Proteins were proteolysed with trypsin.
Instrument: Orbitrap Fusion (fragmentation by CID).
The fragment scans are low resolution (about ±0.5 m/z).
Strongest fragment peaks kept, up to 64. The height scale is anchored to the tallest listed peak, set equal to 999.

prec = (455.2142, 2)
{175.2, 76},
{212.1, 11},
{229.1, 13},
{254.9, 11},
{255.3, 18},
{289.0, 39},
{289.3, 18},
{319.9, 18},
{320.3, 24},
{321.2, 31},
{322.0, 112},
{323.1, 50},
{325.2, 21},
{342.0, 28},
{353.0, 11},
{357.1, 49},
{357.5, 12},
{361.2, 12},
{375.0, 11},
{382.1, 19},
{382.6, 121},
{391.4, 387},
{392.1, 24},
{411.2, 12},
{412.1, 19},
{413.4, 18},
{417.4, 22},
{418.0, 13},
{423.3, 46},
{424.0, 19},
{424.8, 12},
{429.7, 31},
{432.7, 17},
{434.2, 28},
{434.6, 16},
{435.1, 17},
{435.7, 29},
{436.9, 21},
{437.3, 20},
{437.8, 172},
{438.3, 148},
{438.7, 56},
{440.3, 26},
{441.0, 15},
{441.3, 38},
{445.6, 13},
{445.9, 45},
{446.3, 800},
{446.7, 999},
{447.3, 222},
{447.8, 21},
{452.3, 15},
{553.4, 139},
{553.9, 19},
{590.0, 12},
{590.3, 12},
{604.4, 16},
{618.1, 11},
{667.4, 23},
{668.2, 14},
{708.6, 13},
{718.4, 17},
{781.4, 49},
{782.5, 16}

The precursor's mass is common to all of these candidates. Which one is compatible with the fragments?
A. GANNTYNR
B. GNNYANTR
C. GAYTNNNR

Choose A, GANNTYNR. b and y ions matched: 8 for A, 1 for B and 5 for C.

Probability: 99%
Fragment ions: y1 = 175.2, y2 = 289.0, b4 = 357.1, y6-H2O++ or y6-NH3++ = 382.6, y6++ = 391.4, y3-H2O = 434.2, b5-H2O = 440.3, b5-NH3 = 441.3, prec-H2O++ = 446.3, y4 = 553.4, y5 = 667.4, y6 = 781.4, y6 isotope = 782.5